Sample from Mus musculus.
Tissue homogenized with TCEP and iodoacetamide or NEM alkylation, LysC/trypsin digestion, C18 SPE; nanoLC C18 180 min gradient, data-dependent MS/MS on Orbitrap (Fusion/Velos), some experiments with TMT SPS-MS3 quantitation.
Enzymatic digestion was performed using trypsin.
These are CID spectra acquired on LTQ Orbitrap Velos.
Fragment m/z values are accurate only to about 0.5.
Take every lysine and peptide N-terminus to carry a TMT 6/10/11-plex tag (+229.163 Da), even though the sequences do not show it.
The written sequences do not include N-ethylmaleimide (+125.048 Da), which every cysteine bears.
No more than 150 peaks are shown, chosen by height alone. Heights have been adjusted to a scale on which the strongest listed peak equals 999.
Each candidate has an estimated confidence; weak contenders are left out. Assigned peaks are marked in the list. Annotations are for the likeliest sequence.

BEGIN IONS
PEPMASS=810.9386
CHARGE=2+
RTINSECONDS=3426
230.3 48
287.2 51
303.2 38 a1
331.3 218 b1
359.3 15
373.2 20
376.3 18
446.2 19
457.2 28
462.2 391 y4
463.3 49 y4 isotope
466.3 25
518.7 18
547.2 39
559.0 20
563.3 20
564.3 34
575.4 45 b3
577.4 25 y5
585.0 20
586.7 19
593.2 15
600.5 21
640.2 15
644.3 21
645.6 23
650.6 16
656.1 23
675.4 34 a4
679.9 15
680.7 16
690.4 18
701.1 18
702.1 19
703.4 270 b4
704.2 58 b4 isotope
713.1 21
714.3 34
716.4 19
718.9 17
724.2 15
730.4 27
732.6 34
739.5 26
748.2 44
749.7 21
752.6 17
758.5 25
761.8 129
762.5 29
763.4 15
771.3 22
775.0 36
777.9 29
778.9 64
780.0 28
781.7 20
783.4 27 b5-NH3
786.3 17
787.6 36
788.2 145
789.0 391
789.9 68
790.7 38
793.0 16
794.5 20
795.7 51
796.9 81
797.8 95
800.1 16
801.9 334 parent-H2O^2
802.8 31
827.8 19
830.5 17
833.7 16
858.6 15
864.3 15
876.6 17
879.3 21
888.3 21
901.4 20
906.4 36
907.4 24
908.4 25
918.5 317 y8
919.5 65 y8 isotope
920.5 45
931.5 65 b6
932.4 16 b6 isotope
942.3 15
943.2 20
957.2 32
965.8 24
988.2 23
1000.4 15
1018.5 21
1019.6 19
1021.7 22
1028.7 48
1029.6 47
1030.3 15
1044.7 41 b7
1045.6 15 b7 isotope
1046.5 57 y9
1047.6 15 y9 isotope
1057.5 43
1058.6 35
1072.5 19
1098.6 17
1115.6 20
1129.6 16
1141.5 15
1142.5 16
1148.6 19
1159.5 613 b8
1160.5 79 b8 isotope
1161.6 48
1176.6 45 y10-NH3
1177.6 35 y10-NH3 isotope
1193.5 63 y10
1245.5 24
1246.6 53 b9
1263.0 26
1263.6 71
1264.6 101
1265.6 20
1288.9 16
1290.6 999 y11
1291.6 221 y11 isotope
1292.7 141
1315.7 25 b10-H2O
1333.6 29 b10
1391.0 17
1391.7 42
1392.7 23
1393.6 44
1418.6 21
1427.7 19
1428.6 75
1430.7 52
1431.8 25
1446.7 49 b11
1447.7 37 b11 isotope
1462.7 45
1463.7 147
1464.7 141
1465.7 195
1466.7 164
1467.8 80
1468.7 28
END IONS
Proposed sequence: TPFQPMLDSSIR, probability 0.99
Chemical formula: C69[13C]4H118N17[15N]O21S; Intensity explained: 48%; Cleavages seen: 10 of 11; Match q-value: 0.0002; From protein: Tensin-1 (Tns1, E9Q0S6); Position in protein: 1260-1271; Protein's organism: Mus musculus